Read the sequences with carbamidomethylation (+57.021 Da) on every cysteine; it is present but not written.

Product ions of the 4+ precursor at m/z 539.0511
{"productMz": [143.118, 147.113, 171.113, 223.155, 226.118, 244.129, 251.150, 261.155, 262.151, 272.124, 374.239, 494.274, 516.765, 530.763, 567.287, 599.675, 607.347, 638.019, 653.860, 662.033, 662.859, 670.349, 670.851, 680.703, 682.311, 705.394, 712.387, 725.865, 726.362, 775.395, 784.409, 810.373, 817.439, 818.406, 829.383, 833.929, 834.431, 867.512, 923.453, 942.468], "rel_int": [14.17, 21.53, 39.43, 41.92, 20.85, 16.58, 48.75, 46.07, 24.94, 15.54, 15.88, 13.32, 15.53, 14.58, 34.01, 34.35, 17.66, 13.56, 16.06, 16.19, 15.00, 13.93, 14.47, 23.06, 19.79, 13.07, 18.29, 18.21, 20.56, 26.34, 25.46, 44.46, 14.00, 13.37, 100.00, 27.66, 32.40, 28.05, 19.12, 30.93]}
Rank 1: LGADPTRPDIHLGHTVVINK (likely, 70%) or LGADPTRPDIHIGHTVVINK (long shot, 10%) or LGADPTRPDIHIGHTVVLNK (long shot, 10%)
Fragment annotation (first sequence): 143.118 a2, 147.113 y1, 171.113 b2, 244.129 y2-NH3, 261.155 y2, 374.239 y3, 567.287 int. PTRPD, 599.675 y16+++, 638.019 y17+++, 680.703 y19+++, 923.453 b9

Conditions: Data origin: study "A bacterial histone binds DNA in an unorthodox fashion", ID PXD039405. Experimental condition: organism: Bdellovibrio bacteriovorus; material: cells; extract: whole cell extract; method: Q Exactive, HCD, 120 min gradient. The proteins had been digested by trypsin. Peptides were fragmented with HCD.